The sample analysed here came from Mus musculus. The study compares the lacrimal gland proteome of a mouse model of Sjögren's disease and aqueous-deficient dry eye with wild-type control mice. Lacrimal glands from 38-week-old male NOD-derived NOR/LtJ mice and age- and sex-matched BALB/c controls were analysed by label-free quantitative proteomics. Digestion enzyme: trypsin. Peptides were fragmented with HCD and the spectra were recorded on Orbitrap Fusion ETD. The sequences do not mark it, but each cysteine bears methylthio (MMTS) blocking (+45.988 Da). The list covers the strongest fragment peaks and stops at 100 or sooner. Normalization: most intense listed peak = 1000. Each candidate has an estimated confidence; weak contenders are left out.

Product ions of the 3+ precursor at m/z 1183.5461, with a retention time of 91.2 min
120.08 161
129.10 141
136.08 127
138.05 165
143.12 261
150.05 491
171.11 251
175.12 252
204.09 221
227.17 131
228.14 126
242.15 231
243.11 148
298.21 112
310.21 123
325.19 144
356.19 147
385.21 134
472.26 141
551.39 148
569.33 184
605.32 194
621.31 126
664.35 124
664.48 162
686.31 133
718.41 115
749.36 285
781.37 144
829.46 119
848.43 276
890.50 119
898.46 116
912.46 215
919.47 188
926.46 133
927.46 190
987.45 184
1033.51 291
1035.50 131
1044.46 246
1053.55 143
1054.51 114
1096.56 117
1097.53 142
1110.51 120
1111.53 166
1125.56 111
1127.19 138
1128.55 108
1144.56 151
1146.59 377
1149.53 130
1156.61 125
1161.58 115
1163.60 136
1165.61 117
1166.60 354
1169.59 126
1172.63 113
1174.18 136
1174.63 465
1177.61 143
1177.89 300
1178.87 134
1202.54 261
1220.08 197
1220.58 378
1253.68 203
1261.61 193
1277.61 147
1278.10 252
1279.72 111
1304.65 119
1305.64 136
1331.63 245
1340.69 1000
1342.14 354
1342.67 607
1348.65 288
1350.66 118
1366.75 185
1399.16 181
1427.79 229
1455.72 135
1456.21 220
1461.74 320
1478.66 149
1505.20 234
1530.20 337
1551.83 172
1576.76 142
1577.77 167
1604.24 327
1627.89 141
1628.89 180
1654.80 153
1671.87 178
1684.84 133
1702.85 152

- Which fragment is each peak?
  y21^2 13C	1220.58
y10	1146.59
b27^2	1530.20
y13	1461.74
precursor-NH3^3	1177.89
y9	1033.51
y12	1348.65
y6	749.36
y7	848.43
a2	143.12
y22^2 13C	1278.10
y1	175.12
b2	171.11
b18^2	1044.46
y12-NH3	1331.63
b3	242.15
y21^2	1220.08
y11	1261.61
y8	919.47
y24^2	1399.16
y14 13C	1577.77
imm F	120.08
y22^2	1277.61
b4-H2O	325.19
y14	1576.76
b5-H2O	472.26
imm Y	136.08
y5	621.31
b10	1110.51

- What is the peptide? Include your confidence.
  {"GLATFCLDKDALRDEYDDLSDLNAVQMESVR": 0.99}